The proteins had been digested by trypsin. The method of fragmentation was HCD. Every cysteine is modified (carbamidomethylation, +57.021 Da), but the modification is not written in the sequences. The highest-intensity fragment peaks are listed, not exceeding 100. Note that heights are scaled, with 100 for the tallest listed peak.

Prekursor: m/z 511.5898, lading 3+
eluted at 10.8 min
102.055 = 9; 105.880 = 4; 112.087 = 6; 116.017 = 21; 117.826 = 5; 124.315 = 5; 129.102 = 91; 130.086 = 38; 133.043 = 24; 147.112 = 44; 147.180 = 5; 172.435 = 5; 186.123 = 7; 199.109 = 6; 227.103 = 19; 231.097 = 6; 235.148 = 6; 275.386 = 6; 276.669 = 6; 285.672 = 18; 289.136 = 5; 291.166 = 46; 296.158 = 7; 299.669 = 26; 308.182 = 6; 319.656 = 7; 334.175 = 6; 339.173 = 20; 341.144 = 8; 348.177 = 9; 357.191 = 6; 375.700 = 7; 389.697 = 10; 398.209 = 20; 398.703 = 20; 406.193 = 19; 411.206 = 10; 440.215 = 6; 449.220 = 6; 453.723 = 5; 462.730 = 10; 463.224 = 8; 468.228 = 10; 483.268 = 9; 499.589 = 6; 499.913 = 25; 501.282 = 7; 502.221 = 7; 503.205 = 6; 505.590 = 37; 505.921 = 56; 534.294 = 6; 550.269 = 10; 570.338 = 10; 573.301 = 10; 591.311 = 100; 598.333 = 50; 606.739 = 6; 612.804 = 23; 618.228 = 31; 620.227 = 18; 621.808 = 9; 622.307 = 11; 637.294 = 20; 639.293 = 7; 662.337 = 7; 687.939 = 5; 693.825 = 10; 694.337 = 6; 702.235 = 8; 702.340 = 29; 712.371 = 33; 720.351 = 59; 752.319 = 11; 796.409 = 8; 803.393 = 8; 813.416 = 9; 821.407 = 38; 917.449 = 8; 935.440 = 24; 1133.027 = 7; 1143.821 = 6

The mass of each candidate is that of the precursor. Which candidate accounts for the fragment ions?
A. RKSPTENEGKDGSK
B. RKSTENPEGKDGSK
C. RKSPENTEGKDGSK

RKSPENTEGKDGSK, choice C. Per candidate, the matched b and y ions number 13 for A, 10 for B and 18 for C.

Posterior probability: 99%
Assignments:
immonium E	102.055
immonium R-NH3	112.087
y1-H2O+	129.102
y1-NH3+	130.086
y1+	147.112
internal-GK	186.123
internal-PE-CO	199.109
internal-PE	227.103
internal-TE	231.097
b4++	235.148
y3+	291.166
y6++	296.158
b5++	299.669
internal-PEN	341.144
b6-NH3++	348.177
b7-H2O++	398.209
b7-NH3++	398.703
y4+	406.193
y8++	411.206
b8-H2O++	462.730
b8-NH3++	463.224
y9++	468.228
parent-H2O+++	505.590
parent-NH3+++	505.921
y5+	534.294
a5+	570.338
y6-H2O+	573.301
y6+	591.311
b5+	598.333
b11-H2O++	612.804
b11++	621.808
b11++ iso1	622.307
b13++	693.825
y7-H2O+	702.340
b6+	712.371
y7+	720.351
b7-NH3+	796.409
y8-H2O+	803.393
b7+	813.416
y8+	821.407
y9-H2O+	917.449
y9+	935.440